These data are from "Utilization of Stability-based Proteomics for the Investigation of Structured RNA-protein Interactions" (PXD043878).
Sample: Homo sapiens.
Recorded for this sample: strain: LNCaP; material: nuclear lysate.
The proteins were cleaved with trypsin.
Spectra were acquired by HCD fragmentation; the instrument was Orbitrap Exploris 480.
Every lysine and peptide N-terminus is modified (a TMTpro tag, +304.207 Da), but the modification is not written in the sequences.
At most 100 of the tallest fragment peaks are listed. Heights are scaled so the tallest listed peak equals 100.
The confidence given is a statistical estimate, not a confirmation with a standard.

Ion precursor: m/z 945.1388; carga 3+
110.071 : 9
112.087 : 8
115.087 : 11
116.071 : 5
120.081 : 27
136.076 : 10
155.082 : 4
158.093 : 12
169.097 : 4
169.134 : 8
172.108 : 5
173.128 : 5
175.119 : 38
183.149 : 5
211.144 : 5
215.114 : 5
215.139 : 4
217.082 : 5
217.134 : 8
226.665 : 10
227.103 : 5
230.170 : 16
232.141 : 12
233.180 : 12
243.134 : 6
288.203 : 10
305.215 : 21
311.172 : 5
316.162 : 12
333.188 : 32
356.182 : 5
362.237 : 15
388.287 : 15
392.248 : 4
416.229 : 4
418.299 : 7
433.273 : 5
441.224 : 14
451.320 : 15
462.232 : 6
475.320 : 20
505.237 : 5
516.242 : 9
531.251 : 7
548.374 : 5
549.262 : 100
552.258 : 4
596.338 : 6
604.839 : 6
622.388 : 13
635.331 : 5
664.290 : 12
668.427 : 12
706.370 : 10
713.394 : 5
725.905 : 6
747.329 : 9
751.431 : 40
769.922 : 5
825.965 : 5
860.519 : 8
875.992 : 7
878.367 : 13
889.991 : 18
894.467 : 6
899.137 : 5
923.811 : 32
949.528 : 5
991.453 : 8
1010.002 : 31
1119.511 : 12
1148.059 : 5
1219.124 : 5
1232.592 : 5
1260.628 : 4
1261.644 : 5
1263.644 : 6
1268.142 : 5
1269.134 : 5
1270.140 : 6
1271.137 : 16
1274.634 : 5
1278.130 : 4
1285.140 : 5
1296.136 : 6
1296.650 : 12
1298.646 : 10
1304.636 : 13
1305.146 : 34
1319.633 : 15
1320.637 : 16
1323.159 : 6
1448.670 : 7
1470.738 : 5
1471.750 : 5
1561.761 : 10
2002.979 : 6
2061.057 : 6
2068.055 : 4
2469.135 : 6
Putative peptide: GIFEPFGRIESIQLM(ox)MDSETGR (weak); else GIFEPFGRIESIQLMM(ox)DSETGR (very weak)
Protein match: RNA-binding protein 39 (RBM39, Q14498)
Neutral mass: 2832.395 Da
What each peak is (top candidate): 112.09 = imm R-NH3; 120.08 = imm F; 158.09 = y(1)-NH3+; 175.12 = y(1)+; 215.11 = y(2)-NH3+; 232.14 = y(2)+; 305.22 = intact tag; 316.16 = y(3)-NH3+; 333.19 = y(3)+; 362.24 = b(1)+; 462.23 = y(4)+; 475.32 = b(2)+; 531.25 = y(5)-H2O+; 549.26 = y(5)+; 604.84 = b(8)++; 622.39 = b(3)+; 664.29 = y(6)+; 725.91 = b(10)++; 751.43 = b(4)+; 825.97 = b(12)++; 878.37 = y(8)-CH4SO+; 889.99 = b(13)++; 923.81 = precursor-CH4SO+++; 991.45 = y(9)-CH4SO+; 1119.51 = y(10)-CH4SO+; 1232.59 = y(11)-CH4SO+; 1319.63 = y(12)-CH4SO+; 1320.64 = y(12)-CH4SO+ iso1; 1448.67 = y(13)-CH4SO+; 1561.76 = y(14)-CH4SO+